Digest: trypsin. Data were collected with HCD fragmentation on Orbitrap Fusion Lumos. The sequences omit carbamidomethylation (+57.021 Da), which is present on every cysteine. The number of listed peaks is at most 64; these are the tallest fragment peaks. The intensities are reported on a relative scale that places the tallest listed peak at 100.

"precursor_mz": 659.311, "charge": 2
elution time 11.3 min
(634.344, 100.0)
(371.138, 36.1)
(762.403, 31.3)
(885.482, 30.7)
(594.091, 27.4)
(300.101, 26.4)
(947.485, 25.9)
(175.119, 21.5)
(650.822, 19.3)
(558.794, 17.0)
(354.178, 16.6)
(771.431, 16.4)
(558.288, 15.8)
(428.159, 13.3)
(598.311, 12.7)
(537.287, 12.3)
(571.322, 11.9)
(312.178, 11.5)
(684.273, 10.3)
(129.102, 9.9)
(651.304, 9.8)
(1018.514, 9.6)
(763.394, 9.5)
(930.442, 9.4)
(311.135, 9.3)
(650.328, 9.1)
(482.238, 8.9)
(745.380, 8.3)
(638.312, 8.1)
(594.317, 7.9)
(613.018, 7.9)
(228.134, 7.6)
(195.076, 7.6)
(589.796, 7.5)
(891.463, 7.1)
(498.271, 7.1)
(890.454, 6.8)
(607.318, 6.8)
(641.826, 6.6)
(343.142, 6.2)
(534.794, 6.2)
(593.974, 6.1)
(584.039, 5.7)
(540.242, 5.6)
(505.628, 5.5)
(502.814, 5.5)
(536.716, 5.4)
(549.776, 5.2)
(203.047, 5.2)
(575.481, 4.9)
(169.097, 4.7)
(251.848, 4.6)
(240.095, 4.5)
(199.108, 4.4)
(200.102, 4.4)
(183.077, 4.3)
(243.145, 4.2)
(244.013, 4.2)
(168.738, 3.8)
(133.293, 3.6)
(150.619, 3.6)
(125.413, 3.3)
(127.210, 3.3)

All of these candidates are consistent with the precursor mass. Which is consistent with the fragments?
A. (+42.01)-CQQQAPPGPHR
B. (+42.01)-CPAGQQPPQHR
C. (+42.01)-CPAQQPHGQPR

(+42.01)-CPAGQQPPQHR, choice B. The matched b and y ions number 4 for A, 14 for B and 8 for C.

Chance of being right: 90%
Explained peaks:
mz,ion
169.097,internal-PA
175.119,y1
203.047,b1
300.101,b2
312.178,y2
343.142,a3
354.178,internal-QQP
371.138,b3
428.159,b4
482.238,internal-PAGQQ
537.287,y4
549.776,y10-NH3++
558.288,y10++
558.794,y10++ isotope
634.344,y5
684.273,b6
745.380,y6-NH3
762.403,y6
890.454,y7
891.463,y7 isotope
930.442,y8-NH3
947.485,y8
1018.514,y9